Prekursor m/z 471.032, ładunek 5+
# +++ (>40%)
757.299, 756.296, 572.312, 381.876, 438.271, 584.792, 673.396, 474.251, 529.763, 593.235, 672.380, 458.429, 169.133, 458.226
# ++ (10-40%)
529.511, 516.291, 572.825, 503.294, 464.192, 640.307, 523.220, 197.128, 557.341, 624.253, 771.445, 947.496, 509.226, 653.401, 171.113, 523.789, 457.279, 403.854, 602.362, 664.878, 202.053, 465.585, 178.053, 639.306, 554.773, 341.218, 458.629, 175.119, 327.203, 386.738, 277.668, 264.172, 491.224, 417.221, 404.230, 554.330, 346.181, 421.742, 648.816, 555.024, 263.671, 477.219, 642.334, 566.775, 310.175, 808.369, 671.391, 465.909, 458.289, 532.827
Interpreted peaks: {"y5": 557.34, "y6": 671.39, "y8": 947.50, "y8(2+)": 474.25, "y9(2+)": 523.79, "y10(2+)": 572.31, "y10(3+)": 381.88, "b9(2+)": 523.22, "p-64(5+)": 458.23, "p-64(5+) 13C": 458.43, "p-64(5+) 13C2": 458.63}
Candidate sequences:
  AM[Oxidation]ESTESRHYPVFENPKQGK	very likely, 90%
Monoisotopic mass: 2350.1012 Da
Backbone bonds with an ion: 6 of 19
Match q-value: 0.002
Protein: Double-stranded RNA-specific adenosine deaminase (ADAR, P55265)
Position in protein: 980-999
Organism: Homo sapiens
Observed mass: 2350.124 Da

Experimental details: This sample is of Homo sapiens origin. Sample details: strain: HEK-293T; material: cells. The sample was digested using trypsin. Spectra from Q Exactive, fragmentation method HCD.